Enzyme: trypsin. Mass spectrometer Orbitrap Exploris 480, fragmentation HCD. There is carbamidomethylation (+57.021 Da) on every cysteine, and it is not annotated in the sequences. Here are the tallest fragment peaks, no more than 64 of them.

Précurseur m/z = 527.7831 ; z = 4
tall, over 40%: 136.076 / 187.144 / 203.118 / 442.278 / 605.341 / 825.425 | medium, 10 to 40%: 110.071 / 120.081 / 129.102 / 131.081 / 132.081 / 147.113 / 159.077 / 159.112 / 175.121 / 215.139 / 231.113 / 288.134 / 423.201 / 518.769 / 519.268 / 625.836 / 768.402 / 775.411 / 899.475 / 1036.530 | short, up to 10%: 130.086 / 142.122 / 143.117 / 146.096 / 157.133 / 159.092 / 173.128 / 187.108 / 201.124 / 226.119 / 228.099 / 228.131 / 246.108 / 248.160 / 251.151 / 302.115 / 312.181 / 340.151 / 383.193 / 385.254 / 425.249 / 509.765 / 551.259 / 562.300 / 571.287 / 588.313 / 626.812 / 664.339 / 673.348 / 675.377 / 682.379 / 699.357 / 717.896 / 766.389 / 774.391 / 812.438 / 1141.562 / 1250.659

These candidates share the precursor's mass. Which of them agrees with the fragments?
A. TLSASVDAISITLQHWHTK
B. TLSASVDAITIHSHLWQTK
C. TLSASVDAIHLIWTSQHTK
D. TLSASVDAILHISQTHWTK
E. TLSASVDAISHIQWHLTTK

B - TLSASVDAITIHSHLWQTK. Matched b and y ions per candidate: 9 for A, 14 for B, 8 for C, 9 for D and 8 for E.

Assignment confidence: 99%
Ions assigned:
110.071: imm. H
129.102: y1-H2O
130.086: y1-NH3
147.113: y1
159.092: imm. W
187.144: a2
215.139: b2
228.099: internal-SAS-H2O
246.108: internal-SAS
248.160: y2
509.765: y8-H2O++
518.769: y8++
519.268: y8++ iso1
562.300: y4
625.836: y10++
675.377: y5
682.379: y11++
717.896: y12++
775.411: y13++
812.438: y6
899.475: y7
1036.530: y8
1250.659: y10